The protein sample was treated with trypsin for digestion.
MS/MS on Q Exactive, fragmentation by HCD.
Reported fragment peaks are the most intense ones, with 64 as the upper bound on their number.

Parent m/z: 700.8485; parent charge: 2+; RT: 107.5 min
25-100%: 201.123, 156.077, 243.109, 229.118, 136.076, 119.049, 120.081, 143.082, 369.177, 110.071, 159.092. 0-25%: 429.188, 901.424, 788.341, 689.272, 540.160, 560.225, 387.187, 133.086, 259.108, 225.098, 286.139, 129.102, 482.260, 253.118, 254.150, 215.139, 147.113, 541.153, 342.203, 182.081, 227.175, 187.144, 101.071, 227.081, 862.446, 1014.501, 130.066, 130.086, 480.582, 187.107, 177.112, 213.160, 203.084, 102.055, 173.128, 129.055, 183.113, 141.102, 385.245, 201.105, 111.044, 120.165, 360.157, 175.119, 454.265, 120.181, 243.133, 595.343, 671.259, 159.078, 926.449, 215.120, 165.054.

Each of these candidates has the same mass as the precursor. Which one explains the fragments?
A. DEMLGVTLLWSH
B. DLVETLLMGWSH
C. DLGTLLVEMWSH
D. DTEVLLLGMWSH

Candidate C: DLGTLLVEMWSH. Count of matched b and y ions: 3 for A, 4 for B, 11 for C and 4 for D.

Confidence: 0.99
Peak assignments: 156.077 -> y1, 243.109 -> y2, 429.188 -> y3, 560.225 -> y4, 689.272 -> y5, 788.341 -> y6, 901.424 -> y7, 1014.501 -> y8, 229.118 -> b2, 286.139 -> b3, 387.187 -> b4, 225.098 -> y2-H2O, 671.259 -> y5-H2O, 369.177 -> b4-H2O, 482.260 -> b5-H2O, 595.343 -> b6-H2O, 201.123 -> a2, 159.078 -> internal-GT, 187.144 -> internal-TL-CO, 213.160 -> internal-LV, 215.139 -> internal-TL, 227.175 -> internal-LL, 342.203 -> internal-LVE, 360.157 -> internal-VEM, 385.245 -> internal-LGTL, 102.055 -> imm E, 110.071 -> imm H, 159.092 -> imm W